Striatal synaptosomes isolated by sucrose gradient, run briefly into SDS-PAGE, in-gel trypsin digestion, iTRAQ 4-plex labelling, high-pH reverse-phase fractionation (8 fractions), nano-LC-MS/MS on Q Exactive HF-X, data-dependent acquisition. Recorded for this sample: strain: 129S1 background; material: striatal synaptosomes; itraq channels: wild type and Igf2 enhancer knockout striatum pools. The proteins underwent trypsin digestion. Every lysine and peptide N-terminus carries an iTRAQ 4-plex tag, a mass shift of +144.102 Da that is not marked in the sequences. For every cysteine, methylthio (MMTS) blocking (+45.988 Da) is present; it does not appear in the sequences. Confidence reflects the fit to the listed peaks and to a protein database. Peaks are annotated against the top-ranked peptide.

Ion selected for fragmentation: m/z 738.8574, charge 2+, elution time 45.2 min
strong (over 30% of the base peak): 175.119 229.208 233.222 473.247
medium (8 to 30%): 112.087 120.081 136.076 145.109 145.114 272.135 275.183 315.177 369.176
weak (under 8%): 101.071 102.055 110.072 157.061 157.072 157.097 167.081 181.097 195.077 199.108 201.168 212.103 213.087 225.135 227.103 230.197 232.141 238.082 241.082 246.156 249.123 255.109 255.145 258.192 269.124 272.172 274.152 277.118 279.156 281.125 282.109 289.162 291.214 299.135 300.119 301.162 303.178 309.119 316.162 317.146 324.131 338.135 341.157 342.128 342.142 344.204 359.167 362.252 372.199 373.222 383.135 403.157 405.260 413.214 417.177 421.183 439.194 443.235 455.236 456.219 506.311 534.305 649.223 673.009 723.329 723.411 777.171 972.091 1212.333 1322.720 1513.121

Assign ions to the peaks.
immonium E	102.06
immonium R-NH3	112.09
immonium F	120.08
whole tag	145.11
y(1)	175.12
a(1)	230.20
b(1)	258.19
y(2)-NH3	272.14
internal PSN-H2O	281.13
internal DPS-H2O	282.11
y(2)	289.16
internal PSN	299.14
internal DPS	300.12
internal PED	342.13
b(2)	405.26
y(4)-H2O	455.24
y(4)-NH3	456.22
y(4)	473.25
a(3)	506.31
b(3)	534.31

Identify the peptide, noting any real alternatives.
  LFEEPEDPSNR: very high

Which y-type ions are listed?
y1, y2 and y4.